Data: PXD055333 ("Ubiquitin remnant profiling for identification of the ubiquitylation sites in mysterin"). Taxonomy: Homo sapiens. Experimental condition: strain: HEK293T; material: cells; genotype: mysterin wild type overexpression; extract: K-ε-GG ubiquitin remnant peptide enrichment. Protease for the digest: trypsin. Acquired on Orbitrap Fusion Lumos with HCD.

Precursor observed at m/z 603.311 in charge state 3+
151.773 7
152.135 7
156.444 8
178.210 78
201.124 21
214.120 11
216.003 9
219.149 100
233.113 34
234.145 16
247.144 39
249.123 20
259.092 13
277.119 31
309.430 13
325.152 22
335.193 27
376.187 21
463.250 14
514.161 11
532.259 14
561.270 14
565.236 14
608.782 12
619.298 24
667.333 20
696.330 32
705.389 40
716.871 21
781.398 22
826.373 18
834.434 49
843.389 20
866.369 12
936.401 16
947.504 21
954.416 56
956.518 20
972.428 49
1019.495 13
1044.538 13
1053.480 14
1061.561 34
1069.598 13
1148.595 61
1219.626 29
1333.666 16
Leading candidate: VFEVNASNLEK(gg)QTSK (confidence 0.99)
Modifications: a diglycine remnant of ubiquitin on K11
Molecular formula: C77H126N22O28
Theoretical neutral mass: 1806.9112 Da
Matched intensity: 53%
Backbone bonds with an ion: 12 of 14
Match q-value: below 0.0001
Observed mass: 1806.911 Da
Fragment ions:
| m/z | ion |
|---|---|
| 234.145 | y2 |
| 335.193 | y3 |
| 463.250 | y4 |
| 705.389 | y5 |
| 834.434 | y6 |
| 947.504 | y7 |
| 1061.561 | y8 |
| 1148.595 | y9 |
| 1219.626 | y10 |
| 1333.666 | y11 |
| 667.333 | y11++ |
| 716.871 | y12++ |
| 781.398 | y13++ |
| 247.144 | b2 |
| 376.187 | b3 |
| 1044.538 | y8-NH3 |
| 843.389 | b8-H2O |
| 219.149 | a2 |
| 214.120 | int(VN) |
| 249.123 | int(FE-CO) |
| 277.119 | int(FE) |